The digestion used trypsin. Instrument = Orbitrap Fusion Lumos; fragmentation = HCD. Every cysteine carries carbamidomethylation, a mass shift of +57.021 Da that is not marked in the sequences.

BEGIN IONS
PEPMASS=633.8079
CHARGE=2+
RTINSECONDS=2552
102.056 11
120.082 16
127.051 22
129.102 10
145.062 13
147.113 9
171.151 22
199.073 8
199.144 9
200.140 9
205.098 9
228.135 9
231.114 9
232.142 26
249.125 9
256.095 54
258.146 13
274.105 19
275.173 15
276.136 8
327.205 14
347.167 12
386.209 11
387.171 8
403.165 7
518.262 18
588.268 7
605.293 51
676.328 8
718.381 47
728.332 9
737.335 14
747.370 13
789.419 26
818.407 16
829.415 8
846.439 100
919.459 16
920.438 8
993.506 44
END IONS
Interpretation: GSEFGALSNEQK [99%]
PTMs: none
Elemental formula: C53H83N15O21
Explained intensity: 70%
Order not fixed by the main ion series: G1-S2, N9-E10
Identified fragments:
102.056	Imm-E
120.082	Imm-F
127.051	b2-H2O
129.102	y1-H2O
145.062	b2
147.113	y1
205.098	int(FG)
256.095	b3-H2O
258.146	y2-NH3
274.105	b3
275.173	y2
276.136	int(FGA)
386.209	y3-H2O
403.165	b4-H2O
518.262	y4
588.268	y5-NH3
605.293	y5
718.381	y6
789.419	y7
829.415	y8-NH3
846.439	y8
993.506	y9
Likely also present: VVQVSAGDSHTAALTDDGR (3+, m/z 633.65): b2 199.144, y2 232.142, b3 327.205, y3 347.167, y6 676.328, y7 747.370, y8 818.407, y9 919.459